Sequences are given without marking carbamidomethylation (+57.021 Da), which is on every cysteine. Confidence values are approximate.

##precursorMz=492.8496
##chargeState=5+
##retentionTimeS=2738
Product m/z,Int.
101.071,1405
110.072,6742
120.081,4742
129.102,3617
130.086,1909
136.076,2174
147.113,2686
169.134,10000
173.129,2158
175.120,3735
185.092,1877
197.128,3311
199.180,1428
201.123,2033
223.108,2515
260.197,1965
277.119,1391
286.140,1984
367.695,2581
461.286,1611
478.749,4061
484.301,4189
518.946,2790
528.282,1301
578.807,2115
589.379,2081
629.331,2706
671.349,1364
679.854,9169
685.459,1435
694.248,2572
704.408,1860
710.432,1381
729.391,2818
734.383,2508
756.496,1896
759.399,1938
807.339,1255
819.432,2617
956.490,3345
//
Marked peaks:
110.072 → imm. H
120.081 → imm. F
173.129 → VT-CO internal
175.120 → y1+
197.128 → y5+++
201.123 → VT internal
277.119 → FQ[+0.9840] internal
461.286 → y4+
478.749 → y8++
518.946 → y14+++
528.282 → y9++
578.807 → y10++
589.379 → y5+
629.331 → y11++
671.349 → y12-NH3++
679.854 → y12++
694.248 → b6+
704.408 → y6+
729.391 → y13++
807.339 → b7+
819.432 → y7+
956.490 → y8+
Possible peptides: {"GCFQ[+0.9840]AEIVPVTTTVHDDKGTKR": "99%"}
Modified residues: deamidation on Q4; Monoisotopic mass: 2459.2115 Da; Mass error: +0.1 ppm; Bond coverage: 14 of 21; Taxon: Homo sapiens; Measured neutral mass: 2459.212 Da; Residues whose order the peaks leave open: G1-E6, G19-K21

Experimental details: Source organism: Homo sapiens. The digesting enzyme was trypsin. The peptide ions were fragmented by HCD.